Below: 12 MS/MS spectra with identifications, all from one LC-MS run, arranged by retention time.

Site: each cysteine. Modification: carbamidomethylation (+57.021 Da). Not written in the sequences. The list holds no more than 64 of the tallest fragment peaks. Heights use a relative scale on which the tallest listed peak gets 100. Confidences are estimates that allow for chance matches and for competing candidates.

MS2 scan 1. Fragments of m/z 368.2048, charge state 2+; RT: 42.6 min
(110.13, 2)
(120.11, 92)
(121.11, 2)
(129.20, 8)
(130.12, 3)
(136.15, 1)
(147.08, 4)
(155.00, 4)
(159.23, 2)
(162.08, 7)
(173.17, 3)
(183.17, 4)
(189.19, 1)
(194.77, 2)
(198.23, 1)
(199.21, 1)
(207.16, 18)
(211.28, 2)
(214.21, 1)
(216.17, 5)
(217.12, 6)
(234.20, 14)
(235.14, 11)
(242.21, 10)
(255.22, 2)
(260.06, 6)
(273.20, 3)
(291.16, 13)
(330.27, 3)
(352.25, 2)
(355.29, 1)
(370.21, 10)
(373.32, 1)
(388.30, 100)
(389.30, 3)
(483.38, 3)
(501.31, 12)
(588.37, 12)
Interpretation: FSIPGSK
Reliability: 99%
Could also be: n/a
Theoretical neutral mass: 734.3963 Da | Precursor mass error: -1.7 ppm | Share of listed intensity explained: 62%
Fragment matches:
y1-H2O	129.20
y1	147.08
y4++	194.77
a2	207.16
y2-H2O	216.17
y2	234.20
b2	235.14
y5-H2O++	242.21
y3-H2O	273.20
y3	291.16
b3-H2O	330.27
y4-H2O	370.21
y4	388.30
y4 isotope	389.30
y5-H2O	483.38
y5	501.31
y6	588.37

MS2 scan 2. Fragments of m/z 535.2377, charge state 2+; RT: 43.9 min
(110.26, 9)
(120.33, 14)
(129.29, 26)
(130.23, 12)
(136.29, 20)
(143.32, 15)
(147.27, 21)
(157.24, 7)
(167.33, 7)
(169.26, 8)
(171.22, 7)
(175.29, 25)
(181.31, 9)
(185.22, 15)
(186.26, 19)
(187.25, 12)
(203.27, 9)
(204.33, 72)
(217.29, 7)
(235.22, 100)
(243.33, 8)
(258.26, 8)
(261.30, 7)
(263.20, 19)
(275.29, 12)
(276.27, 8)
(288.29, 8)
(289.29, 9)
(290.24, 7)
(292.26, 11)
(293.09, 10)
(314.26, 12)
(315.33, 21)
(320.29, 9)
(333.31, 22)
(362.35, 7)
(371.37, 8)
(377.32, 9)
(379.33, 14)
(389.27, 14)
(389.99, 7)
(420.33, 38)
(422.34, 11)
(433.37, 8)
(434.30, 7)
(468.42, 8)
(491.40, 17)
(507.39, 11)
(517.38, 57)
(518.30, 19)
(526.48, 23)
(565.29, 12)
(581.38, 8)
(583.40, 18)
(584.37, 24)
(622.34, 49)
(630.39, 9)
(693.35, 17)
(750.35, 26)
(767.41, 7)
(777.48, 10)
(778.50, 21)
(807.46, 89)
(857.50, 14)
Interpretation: DFGGAGGEGFR
Reliability: 99%
Could also be: n/a
Theoretical neutral mass: 1068.4625 Da | Precursor mass error: -1.5 ppm | Share of listed intensity explained: 36%
Fragment matches:
y1-H2O	157.24
y1	175.29
a2	235.22
b2	263.20
a3	292.26
b3	320.29
y3-NH3	362.35
b4	377.32
y3	379.33
precursor-H2O++	526.48
y5	565.29
y6	622.34
y7	693.35
y8	750.35
y9	807.46

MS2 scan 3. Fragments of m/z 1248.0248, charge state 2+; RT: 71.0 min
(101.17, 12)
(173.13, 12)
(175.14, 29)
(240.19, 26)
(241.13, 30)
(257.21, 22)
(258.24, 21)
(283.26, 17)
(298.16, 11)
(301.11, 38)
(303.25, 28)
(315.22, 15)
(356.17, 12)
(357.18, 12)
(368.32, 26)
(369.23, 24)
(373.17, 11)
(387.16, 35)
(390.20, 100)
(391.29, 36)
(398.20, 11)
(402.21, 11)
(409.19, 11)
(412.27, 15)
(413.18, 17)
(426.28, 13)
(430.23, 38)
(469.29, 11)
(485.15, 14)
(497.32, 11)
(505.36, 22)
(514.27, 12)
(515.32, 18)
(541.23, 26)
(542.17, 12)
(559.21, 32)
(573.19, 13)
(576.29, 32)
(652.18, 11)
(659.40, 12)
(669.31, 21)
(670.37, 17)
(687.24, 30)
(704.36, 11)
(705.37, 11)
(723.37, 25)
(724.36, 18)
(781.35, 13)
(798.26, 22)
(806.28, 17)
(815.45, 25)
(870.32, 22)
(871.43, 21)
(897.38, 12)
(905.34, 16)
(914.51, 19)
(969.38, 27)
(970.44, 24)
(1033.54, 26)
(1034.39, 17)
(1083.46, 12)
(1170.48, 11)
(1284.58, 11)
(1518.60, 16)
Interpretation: DGQEEQQVSFNSIYM[+15.9949]M[+15.9949]ADSGAR
Reliability: 99%
Could also be: n/a
Theoretical neutral mass: 2494.0377 Da | Precursor mass error: -1.1 ppm | Share of listed intensity explained: 49%
Fragment matches:
b2	173.13
y1	175.14
b3	301.11
y3	303.25
y4-NH3	373.17
y4	390.20
y4 isotope	391.29
a4	402.21
b4-NH3	413.18
b4	430.23
y5	505.36
b5-H2O	541.23
b5	559.21
y6	576.29
b6-H2O	669.31
b6	687.24
y7	723.37
b7-NH3	798.26
b7	815.45
y8	870.32
b8-NH3	897.38
b8	914.51
y9 or y18++	1033.54

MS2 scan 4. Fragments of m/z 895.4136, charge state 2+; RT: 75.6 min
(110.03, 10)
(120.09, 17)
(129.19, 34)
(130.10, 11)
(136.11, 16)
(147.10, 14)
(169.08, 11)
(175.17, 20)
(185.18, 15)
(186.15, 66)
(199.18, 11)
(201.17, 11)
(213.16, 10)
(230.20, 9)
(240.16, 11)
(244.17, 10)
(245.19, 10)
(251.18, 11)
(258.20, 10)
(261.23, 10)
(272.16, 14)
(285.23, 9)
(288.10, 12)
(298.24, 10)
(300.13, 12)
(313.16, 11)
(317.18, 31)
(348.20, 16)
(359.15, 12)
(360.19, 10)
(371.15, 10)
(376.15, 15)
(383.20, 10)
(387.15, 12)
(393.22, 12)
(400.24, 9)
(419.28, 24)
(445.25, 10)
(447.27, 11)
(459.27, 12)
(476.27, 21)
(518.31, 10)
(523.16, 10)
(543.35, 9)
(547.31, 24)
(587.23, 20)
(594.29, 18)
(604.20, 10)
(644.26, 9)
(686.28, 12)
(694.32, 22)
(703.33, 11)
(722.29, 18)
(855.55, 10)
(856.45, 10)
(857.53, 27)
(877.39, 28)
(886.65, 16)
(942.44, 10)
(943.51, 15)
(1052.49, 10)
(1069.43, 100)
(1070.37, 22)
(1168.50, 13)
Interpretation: ANMFGTVPDYFAQSNK
Reliability: 99%
Could also be: n/a
Theoretical neutral mass: 1788.8141 Da | Precursor mass error: -0.8 ppm | Share of listed intensity explained: 54%
Fragment matches:
imm. F	120.09
y1-H2O	129.19
imm. Y	136.11
y1	147.10
b2-NH3	169.08
b2	186.15
y2-NH3	244.17
y2	261.23
b3-NH3	300.13
b3	317.18
y3	348.20
b4-NH3	447.27
y4-NH3	459.27
y4	476.27
y5	547.31
a6	594.29
b6-H2O	604.20
y6	694.32
b7-H2O	703.33
y7	857.53
precursor-H2O++	886.65
y9-NH3	1052.49
y9	1069.43
y9 isotope	1070.37
y10	1168.50

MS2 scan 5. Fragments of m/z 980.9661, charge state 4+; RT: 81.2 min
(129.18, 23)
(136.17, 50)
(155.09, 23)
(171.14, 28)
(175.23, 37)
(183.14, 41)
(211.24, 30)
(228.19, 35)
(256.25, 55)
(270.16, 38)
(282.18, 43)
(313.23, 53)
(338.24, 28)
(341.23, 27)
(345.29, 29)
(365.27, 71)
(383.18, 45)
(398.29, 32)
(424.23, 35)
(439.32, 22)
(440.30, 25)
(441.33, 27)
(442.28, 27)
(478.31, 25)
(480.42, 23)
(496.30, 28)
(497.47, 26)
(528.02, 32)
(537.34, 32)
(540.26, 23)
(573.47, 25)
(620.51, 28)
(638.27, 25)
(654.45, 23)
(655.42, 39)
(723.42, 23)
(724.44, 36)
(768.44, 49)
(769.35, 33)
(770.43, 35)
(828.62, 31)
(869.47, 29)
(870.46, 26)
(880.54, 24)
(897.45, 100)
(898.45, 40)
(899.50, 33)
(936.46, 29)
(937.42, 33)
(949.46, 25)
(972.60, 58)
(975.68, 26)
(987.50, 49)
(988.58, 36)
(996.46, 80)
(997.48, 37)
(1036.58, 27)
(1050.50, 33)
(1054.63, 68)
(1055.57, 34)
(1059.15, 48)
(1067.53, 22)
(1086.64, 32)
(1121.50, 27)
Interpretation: TPGNATIDVNAPGTPLATLPGDATSYEDNAVENNTTYR
Reliability: 90%
Could also be: n/a
Theoretical neutral mass: 3919.8348 Da | Precursor mass error: +0.1 ppm | Share of listed intensity explained: 43%
Fragment matches:
imm. Y	136.17
a2	171.14
y1	175.23
a3	228.19
b3	256.25
y2	338.24
b5-NH3	424.23
y3	439.32
b5	441.33
y4	540.26
y5	654.45
b7	655.42
y6	768.44
b8	770.43
b9	869.47
y7	897.45
y7 isotope	898.45
y8	996.46
y8 isotope	997.48
b11-H2O	1036.58
b11	1054.63
b11 isotope	1055.57
y19++	1059.15
y9	1067.53

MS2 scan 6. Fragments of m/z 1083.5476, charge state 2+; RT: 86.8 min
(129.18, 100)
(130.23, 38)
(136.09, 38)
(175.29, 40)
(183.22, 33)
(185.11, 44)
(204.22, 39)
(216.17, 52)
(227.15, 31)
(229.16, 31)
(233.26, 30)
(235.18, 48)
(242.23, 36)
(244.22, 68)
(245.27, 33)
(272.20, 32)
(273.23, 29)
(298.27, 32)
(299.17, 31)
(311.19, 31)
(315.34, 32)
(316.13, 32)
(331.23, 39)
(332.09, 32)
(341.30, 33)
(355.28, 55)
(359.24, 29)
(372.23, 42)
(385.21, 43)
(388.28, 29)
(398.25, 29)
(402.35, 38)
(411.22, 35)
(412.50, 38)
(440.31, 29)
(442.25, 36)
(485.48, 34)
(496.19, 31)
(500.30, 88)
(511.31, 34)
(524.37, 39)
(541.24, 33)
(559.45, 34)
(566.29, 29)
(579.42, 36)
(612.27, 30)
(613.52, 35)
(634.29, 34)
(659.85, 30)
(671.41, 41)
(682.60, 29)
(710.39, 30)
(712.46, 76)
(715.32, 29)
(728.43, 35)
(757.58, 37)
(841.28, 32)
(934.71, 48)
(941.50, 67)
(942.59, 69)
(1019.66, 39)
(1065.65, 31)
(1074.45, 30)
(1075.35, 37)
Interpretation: AGMAVGLAGLFLESHPDPANAK
Reliability: 90%
Could also be: n/a
Theoretical neutral mass: 2165.0939 Da | Precursor mass error: -6.1 ppm | Share of listed intensity explained: 20%
Fragment matches:
b2	129.18
b4	331.23
y5	500.30
b8	671.41
b9-H2O	710.39
y7	712.46
b9	728.43
y20++	1019.66
y10	1065.65
precursor-H2O++	1074.45

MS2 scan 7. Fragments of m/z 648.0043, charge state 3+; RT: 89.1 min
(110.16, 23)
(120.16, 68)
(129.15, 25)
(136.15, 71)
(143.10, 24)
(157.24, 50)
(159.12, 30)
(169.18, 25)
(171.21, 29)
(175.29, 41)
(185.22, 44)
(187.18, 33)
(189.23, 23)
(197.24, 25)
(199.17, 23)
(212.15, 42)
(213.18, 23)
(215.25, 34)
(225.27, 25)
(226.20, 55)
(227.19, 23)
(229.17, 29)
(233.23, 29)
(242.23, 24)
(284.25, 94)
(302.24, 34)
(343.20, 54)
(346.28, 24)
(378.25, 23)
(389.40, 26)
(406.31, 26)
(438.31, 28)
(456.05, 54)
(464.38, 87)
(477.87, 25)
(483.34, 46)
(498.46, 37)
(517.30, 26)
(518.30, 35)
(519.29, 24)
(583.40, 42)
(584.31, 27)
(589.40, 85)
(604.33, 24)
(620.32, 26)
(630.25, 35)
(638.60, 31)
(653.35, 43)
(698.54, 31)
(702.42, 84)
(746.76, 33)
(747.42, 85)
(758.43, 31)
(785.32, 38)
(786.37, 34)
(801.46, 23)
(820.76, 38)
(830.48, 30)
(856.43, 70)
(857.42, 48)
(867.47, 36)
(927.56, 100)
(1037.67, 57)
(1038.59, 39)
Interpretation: YTMLYEITPQIAETIR
Reliability: 99%
Could also be: n/a
Theoretical neutral mass: 1940.9918 Da | Precursor mass error: -0.3 ppm | Share of listed intensity explained: 26%
Fragment matches:
imm. Y	136.15
y1-H2O	157.24
y1	175.29
b3-H2O	378.25
y3	389.40
y8++	464.38
y4	518.30
y5	589.40
y6	702.42
b6	801.46
y7	830.48
y8	927.56

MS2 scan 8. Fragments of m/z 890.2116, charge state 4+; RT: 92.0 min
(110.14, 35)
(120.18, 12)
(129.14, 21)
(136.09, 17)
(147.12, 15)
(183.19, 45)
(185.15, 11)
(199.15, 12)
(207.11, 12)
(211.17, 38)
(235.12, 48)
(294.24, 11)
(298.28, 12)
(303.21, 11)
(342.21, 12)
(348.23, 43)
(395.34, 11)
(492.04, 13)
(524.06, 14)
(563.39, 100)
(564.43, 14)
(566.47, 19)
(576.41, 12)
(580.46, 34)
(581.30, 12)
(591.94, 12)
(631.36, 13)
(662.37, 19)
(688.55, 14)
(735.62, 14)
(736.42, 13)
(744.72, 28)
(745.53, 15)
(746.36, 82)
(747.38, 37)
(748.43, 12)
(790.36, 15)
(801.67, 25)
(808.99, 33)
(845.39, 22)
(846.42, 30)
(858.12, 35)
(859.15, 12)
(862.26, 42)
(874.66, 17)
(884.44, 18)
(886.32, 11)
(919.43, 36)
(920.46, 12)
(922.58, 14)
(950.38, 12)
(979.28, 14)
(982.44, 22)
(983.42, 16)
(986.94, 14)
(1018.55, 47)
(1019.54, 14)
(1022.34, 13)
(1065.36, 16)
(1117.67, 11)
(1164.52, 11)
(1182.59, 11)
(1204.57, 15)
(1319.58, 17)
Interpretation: LPLGNATQVQHLSELLNM[+15.9949]SDVVSLHVPENASTK
Reliability: 90%
Could also be: n/a
Theoretical neutral mass: 3556.8195 Da | Precursor mass error: -0.6 ppm | Share of listed intensity explained: 40%
Fragment matches:
imm. H	110.14
y1-H2O	129.14
y1	147.12
a2	183.19
b2	211.17
y9++	492.04
b6	566.47
b11++	580.46
y11++	591.94
y6-H2O	631.36
y7	746.36
y7 isotope	747.38
b15++	801.67
y8	845.39
y23+++	846.42
b16++	858.12
y17++	922.58
y18++	979.28
y9	982.44
y9 isotope	983.42
y11	1182.59

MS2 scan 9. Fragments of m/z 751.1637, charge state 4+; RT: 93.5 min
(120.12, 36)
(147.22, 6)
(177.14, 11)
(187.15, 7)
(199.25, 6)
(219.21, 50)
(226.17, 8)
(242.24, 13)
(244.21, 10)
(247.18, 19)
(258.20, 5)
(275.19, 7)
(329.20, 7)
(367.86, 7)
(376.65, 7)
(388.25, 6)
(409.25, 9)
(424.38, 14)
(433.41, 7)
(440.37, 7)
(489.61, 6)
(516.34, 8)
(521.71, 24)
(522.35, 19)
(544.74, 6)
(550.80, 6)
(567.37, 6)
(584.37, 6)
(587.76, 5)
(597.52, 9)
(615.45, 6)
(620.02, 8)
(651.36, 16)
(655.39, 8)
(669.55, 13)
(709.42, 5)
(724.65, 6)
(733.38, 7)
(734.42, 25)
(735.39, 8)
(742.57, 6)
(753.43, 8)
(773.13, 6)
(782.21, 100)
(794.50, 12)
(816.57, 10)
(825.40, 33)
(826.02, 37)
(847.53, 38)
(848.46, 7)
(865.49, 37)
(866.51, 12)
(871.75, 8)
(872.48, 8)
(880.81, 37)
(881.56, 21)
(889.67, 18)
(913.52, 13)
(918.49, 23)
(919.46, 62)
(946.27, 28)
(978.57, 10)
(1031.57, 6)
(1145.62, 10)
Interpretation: FVPPTLIETILQSPQVDNEHKVQLQK
Reliability: 99%
Could also be: n/a
Theoretical neutral mass: 3000.6284 Da | Precursor mass error: -0.9 ppm | Share of listed intensity explained: 48%
Fragment matches:
imm. F	120.12
y1	147.22
a2	219.21
b2	247.18
y2-NH3	258.20
y2	275.19
y3	388.25
y4	516.34
y13+++	521.71
y14+++	550.80
y5-H2O	597.52
y5	615.45
y10++	620.02
b6	655.39
y11++	669.55
y12++	733.38
y13++	782.21
y14-H2O++	816.57
y14++	825.40
b23+++	872.48
y15++	889.67
y24+++	919.46
y16++	946.27

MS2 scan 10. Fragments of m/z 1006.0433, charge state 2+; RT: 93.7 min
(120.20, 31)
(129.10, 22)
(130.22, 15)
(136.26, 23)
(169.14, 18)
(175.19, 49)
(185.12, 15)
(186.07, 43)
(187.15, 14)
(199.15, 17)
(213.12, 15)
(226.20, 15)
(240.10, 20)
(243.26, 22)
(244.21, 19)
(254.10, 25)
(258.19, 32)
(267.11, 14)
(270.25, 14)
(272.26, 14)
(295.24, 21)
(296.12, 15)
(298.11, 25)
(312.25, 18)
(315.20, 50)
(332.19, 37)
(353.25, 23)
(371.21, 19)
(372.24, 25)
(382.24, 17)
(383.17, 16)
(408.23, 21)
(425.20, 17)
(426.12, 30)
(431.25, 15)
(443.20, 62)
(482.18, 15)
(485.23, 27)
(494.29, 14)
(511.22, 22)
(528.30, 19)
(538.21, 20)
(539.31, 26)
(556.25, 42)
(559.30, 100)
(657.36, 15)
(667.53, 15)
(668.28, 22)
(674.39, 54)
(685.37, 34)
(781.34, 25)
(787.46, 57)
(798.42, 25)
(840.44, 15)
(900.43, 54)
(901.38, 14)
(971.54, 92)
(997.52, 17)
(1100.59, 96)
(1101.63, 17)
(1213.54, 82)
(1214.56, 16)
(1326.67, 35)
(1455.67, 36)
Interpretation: ANEQIELLEALLDQQKR
Reliability: 99%
Could also be: n/a
Theoretical neutral mass: 2010.0746 Da | Precursor mass error: -1.3 ppm | Share of listed intensity explained: 64%
Fragment matches:
b2-NH3	169.14
y1	175.19
b2	186.07
b3-NH3	298.11
b3	315.20
b4-H2O	425.20
b4-NH3	426.12
y3	431.25
b4	443.20
a5	528.30
b5-H2O	538.21
b5-NH3	539.31
b5	556.25
y4	559.30
y5-NH3 or a6	657.36
b6-NH3	668.28
y5	674.39
b6	685.37
b7-NH3	781.34
y6	787.46
b7	798.42
y7	900.43
y7 isotope	901.38
y8	971.54
y9	1100.59
y9 isotope	1101.63
y10	1213.54
y10 isotope	1214.56
y11	1326.67
y12	1455.67

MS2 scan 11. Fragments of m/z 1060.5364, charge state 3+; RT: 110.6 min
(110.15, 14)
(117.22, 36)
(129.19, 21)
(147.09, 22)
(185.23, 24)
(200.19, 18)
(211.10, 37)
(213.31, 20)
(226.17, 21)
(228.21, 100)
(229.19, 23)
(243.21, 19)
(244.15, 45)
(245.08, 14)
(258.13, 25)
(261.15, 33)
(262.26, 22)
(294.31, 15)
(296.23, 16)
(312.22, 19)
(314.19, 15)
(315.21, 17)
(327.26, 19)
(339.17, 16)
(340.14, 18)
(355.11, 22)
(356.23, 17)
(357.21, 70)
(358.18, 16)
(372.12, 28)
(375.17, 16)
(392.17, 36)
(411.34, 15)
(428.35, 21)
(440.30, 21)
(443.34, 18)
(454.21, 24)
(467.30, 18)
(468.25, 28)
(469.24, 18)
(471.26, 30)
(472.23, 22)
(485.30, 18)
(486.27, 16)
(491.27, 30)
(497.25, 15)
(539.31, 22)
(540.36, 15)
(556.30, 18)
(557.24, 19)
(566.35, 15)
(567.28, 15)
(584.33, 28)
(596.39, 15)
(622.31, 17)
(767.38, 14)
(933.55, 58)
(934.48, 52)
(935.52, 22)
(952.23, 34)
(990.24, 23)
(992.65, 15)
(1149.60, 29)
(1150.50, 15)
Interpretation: VQENIEAVNTVLEEIDAHEIPTLMVMNK
Reliability: 90%
Could also be: n/a
Theoretical neutral mass: 3178.5890 Da | Precursor mass error: -0.5 ppm | Share of listed intensity explained: 47%
Fragment matches:
imm. H	110.15
y1	147.09
a2	200.19
b2-NH3	211.10
b2	228.21
y2-H2O	243.21
y2-NH3	244.15
y2	261.15
b3-H2O	339.17
b3-NH3	340.14
b3	357.21
b3 isotope	358.18
y3-NH3	375.17
y3	392.17
b4-NH3	454.21
y8++	467.30
b4	471.26
y4	491.27
a5	556.30
b5-H2O	566.35
b5-NH3	567.28
b5	584.33
y5	622.31
b7-NH3	767.38
y8	933.55

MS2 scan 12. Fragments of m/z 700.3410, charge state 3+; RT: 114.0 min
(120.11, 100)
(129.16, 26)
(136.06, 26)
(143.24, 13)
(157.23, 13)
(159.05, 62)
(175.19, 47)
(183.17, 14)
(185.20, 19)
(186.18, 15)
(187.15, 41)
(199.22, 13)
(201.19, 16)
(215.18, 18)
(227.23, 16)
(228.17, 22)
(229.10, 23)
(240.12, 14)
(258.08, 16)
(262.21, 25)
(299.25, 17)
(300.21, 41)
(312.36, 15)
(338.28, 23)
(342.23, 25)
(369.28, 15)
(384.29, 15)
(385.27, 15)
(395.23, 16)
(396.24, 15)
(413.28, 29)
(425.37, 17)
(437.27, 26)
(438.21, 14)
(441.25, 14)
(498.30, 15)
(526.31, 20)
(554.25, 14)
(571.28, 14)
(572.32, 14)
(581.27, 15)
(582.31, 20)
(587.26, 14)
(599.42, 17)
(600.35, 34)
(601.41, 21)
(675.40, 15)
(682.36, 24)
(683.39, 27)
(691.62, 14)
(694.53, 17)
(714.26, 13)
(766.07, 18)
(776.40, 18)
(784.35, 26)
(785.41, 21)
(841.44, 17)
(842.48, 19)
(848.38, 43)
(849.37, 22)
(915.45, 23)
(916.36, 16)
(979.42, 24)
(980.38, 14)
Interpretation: SVLNNALFNFMM[+15.9949]TYVYR
Reliability: 95%
Could also be: n/a
Theoretical neutral mass: 2098.0016 Da | Precursor mass error: -0.2 ppm | Share of listed intensity explained: 42%
Fragment matches:
imm. F	120.11
imm. Y	136.06
a2	159.05
y1	175.19
b2	187.15
b3	300.21
y2	338.28
y3	437.27
b6-NH3 or y4-H2O	582.31
b6	599.42
y4	600.35
y5-H2O	683.39
b8-H2O	841.44
y6	848.38
y6 isotope	849.37
y7	979.42
y7 isotope	980.38

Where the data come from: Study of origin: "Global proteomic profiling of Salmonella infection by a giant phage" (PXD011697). The sample was sourced from Salmonella phage SPN3US. The sample: material: cells; medium: M9CA medium with glucose. Enzyme: trypsin. The instrument was Orbitrap Fusion Lumos. Fragment tolerance: 0.5 m/z.